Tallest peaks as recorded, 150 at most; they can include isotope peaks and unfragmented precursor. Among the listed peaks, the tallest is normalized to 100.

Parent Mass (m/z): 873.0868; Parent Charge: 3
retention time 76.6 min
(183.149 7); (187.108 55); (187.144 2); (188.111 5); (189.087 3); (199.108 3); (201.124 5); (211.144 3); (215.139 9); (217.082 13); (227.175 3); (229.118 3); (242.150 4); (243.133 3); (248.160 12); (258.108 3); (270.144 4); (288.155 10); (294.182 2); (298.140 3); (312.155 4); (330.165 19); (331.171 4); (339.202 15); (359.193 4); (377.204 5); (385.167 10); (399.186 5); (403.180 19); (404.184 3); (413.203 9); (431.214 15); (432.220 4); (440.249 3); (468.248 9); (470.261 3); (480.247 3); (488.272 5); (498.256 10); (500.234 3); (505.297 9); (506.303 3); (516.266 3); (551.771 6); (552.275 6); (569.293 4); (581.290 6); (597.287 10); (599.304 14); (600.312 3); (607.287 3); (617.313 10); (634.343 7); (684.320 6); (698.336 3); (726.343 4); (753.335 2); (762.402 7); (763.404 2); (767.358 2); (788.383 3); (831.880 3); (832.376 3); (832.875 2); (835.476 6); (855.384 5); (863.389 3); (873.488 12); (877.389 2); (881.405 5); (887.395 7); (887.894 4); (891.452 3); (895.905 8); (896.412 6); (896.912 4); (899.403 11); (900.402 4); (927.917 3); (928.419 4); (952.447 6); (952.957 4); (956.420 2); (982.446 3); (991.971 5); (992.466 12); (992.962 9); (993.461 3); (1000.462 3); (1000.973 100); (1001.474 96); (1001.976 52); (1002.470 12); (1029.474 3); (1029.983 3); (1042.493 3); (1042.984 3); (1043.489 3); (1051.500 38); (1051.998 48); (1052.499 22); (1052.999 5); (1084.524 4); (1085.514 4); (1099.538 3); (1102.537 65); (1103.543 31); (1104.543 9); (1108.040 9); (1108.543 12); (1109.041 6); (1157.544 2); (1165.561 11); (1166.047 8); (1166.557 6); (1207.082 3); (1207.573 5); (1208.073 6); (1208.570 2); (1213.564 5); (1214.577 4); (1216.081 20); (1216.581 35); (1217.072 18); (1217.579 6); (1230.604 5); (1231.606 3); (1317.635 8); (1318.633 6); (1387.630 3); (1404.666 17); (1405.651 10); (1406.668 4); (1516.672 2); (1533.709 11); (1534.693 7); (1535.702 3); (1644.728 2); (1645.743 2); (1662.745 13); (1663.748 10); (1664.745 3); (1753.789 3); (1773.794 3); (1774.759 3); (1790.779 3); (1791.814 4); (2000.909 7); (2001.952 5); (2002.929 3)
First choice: SVTDLTPLQEESSQPNEQEKETK - 99%
PTMs: none
Calculated monoisotopic mass: 2616.2402 Da
Precursor error: -0.6 ppm
Matched intensity: 86%
Cleavages seen: 19 of 22
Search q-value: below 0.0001
Observed mass: 2616.239 Da
Residues whose order the peaks leave open: S1-V2, P15-N16, T22-K23
Explained peaks:
183.149	int. PL-28
187.108	b2
187.144	int. LT-28
188.111	b2 13C
189.087	int. TD-28
199.108	int. TP
201.124	int. VT
211.144	int. PL
215.139	int. LT
217.082	int. TD
229.118	int. DL
242.150	int. LQ
248.160	y2
258.108	int. QE
270.144	b3-18
288.155	b3
312.155	int. TDL-18
330.165	int. TDL
331.171	int. TDL 13C
339.202	int. PLQ
359.193	y3-18
377.204	y3
385.167	b4-18
403.180	b4
404.184	b4 13C
431.214	int. TDLT
432.220	int. TDLT 13C
440.249	int. TPLQ
468.248	int. PLQE
488.272	y4-17
498.256	b5-18
500.234	int. LQEE
505.297	y4
506.303	y4 13C
516.266	b5
551.771	y9^2
552.275	y9^2 13C
597.287	int. PLQEE
599.304	b6-18
600.312	b6-18 13C
607.287	y10-17^2
617.313	b6
634.343	y5
684.320	int. PLQEES
726.343	int. PNEQEK
762.402	y6
763.404	y6 13C
767.358	y13^2
831.880	y14^2
832.376	y14^2 13C
832.875	y14^2 13C2
887.395	y15-17^2
887.894	y15-17^2 13C
891.452	y7
895.905	y15^2
896.412	y15^2 13C
896.912	y15^2 13C2
952.447	y16^2
952.957	y16^2 13C
991.971	y17-18^2
992.466	y17-17^2
992.962	y17-17^2 13C
993.461	y17-17^2 13C2
1000.973	y17^2
1001.474	y17^2 13C
1001.976	y17^2 13C2
1002.470	y17^2 13C3
1042.493	y18-18^2
1051.500	y18^2
1051.998	y18^2 13C
1052.499	y18^2 13C2
1052.999	y18^2 13C3
1084.524	y9-18
1085.514	y9-17
1099.538	y19-17^2
1102.537	y9
1103.543	y9 13C
1104.543	y9 13C2
1108.040	y19^2
1108.543	y19^2 13C
1109.041	y19^2 13C2
1165.561	y20^2
1207.082	y21-18^2
1213.564	y10-17
1214.577	y10-17 13C
1216.081	y21^2
1216.581	y21^2 13C
1217.072	y21^2 13C2
1217.579	y21^2 13C3
1230.604	y10
1231.606	y10 13C
1317.635	y11
1318.633	y11 13C
1387.630	y12-17
1404.666	y12
1516.672	y13-17
1533.709	y13
1644.728	y14-18
1645.743	y14-18 13C
1662.745	y14
1663.748	y14 13C
1664.745	y14 13C2
1773.794	y15-17
1790.779	y15
2000.909	y17

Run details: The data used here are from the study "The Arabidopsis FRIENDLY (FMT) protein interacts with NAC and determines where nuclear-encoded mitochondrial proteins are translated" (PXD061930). The sample analysed here came from Arabidopsis thaliana. The study asks which proteins are near the Arabidopsis FRIENDLY (FMT) protein during translation, using TurboID proximity labelling. Seedlings expressing Turbo-FMT or the Turbo-YFP control were labelled with biotin, with or without prior cycloheximide to block translation. Biotinylated proteins were purified and identified by LC-MS/MS. Experimental condition: material: seedlings; time: 8 days growth, 6 h biotin labelling; medium: liquid medium; extract: streptavidin-purified biotinylated proteins, on-bead trypsin digest. Cleaved with trypsin. Instrument used: Q Exactive Plus.